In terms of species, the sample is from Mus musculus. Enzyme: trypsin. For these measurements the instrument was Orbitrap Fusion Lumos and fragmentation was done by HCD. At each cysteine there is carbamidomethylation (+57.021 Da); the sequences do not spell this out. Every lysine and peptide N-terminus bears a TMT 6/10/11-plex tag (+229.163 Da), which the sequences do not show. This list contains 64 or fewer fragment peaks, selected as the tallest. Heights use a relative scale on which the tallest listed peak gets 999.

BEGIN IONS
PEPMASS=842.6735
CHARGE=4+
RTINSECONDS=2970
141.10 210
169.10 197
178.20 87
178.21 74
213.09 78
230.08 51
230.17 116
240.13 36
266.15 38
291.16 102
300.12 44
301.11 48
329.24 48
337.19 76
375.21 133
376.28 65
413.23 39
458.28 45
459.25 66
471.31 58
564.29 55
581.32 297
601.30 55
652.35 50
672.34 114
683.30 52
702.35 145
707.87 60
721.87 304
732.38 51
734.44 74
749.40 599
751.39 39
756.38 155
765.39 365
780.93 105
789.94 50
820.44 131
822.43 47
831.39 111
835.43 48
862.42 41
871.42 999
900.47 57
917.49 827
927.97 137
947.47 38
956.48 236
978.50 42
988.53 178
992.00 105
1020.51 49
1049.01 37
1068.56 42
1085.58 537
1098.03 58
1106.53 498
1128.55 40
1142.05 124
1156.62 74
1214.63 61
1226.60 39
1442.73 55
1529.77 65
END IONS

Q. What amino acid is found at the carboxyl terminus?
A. Arginine (R).

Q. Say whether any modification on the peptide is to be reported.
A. None.

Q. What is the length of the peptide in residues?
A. The peptide is 32 residues long.

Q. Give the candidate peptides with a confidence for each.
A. VEEDEVRDAAVSPDLGAGGDAPAPAPAPAHTR [99%]

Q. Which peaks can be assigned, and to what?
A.
int(AP-CO)	141.10
int(AP)	169.10
int(PD)	213.09
int(GGD)	230.08
cleaved tag	230.17
int(APA)	240.13
int(PAP)	266.15
y5^2	291.16
int(SPD)	300.12
int(AGGD)	301.11
b1	329.24
int(APAP)	337.19
y7^2	375.21
y3	413.23
b2	458.28
y9^2	459.25
y5-NH3	564.29
y5	581.32
b8^2	601.30
y6	652.35
b10^2	672.34
b4	702.35
b11^2	721.87
y7-NH3	732.38
y7	749.40
b12-H2O^2	756.38
b12^2	765.39
y8	820.44
b5	831.39
b14-H2O^2	862.42
b14^2	871.42
y9-NH3	900.47
y9	917.49
b15^2	927.97
b16-H2O^2	947.47
b16^2	956.48
y10	988.53
b17^2	992.00
b18^2	1020.51
b19^2	1049.01
b7-H2O	1068.56
y11	1085.58
b20-NH3^2	1098.03
b20^2	1106.53
b21^2	1142.05
y12	1156.62
b11	1442.73
b12	1529.77

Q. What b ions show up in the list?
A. b1, b2, b4, b5, b8, b10, b11, b12, b14, b15, b16, b17, b18, b19, b20 and b21.

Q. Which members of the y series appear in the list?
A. y3, y5, y6, y7, y8, y9, y10, y11 and y12.

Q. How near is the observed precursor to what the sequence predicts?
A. Error +0.2 ppm vs. calculated m/z 842.6734.

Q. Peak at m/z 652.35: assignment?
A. Assignment for m/z 652.35: y6, i.e. the last 6 residues (APAHTR), charge 1+.